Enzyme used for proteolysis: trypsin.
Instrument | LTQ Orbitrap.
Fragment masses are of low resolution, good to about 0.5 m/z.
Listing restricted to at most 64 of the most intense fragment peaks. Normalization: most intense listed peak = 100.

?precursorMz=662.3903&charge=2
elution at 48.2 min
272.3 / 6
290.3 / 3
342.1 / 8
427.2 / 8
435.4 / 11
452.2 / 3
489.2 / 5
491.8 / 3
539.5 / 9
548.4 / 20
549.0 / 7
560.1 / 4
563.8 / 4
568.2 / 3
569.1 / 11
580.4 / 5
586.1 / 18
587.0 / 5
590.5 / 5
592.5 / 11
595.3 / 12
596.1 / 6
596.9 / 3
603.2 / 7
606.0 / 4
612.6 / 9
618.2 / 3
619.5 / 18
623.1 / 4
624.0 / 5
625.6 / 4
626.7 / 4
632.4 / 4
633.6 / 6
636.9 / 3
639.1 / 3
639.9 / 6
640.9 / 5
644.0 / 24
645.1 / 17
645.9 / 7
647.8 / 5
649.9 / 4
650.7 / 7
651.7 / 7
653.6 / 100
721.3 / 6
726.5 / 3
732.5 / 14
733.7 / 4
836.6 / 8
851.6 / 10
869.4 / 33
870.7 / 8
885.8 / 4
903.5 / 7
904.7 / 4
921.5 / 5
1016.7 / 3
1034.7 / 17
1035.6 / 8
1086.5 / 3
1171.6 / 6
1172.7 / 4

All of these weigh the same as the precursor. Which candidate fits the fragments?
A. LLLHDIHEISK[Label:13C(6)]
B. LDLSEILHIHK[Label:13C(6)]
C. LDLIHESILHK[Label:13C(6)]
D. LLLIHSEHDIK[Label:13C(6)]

LDLIHESILHK[Label:13C(6)], listed as C. Ion matches (b and y): 7 for A, 10 for B, 15 for C and 6 for D.

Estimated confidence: 0.99
Assigned peaks: 290.3 y2, 342.1 b3, 427.2 a4, 435.4 y7++, 491.8 y8++, 539.5 y9-H2O++, 548.4 y9++, 592.5 b5, 606.0 y10++, 653.6 prec-H2O++, 721.3 b6, 732.5 y6, 851.6 y7-H2O, 869.4 y7, 903.5 b8-H2O, 921.5 b8, 1016.7 b9-H2O, 1034.7 b9, 1035.6 b9 iso1, 1171.6 b10, 1172.7 b10 iso1